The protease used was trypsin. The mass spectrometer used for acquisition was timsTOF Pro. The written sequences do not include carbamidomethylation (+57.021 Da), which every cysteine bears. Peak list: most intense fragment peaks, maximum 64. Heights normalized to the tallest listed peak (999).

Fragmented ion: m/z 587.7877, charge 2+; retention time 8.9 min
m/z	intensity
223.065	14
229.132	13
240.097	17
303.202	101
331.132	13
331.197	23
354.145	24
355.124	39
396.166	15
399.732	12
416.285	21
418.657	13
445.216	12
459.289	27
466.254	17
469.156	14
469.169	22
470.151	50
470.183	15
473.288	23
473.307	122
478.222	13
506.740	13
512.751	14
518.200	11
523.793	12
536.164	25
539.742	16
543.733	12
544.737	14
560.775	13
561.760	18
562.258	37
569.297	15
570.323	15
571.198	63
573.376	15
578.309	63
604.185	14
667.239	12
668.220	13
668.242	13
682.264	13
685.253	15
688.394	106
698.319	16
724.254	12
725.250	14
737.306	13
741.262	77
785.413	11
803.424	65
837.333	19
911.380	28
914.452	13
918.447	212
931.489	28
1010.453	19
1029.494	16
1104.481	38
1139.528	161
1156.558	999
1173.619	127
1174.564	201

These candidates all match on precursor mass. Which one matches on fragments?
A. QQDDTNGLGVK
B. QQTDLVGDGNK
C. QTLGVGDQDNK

Result: A, QQDDTNGLGVK. The counts of b and y ions that match are 6 for A, 1 for B and 0 for C.

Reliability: firm, 99%
Matched peaks: y3 = 303.202 | y4 = 416.285 | y5 = 473.307 | y7 = 688.394 | y8 = 803.424 | y9 = 918.447 | y6-NH3 = 570.323 | y8-H2O = 785.413 | b2-NH3 = 240.097 | b3-NH3 = 355.124 | b4-H2O = 469.169 | b4-NH3 = 470.151 | b5-NH3 = 571.198 | b9-H2O = 911.380 | b10-H2O = 1010.453 | prec = 1174.564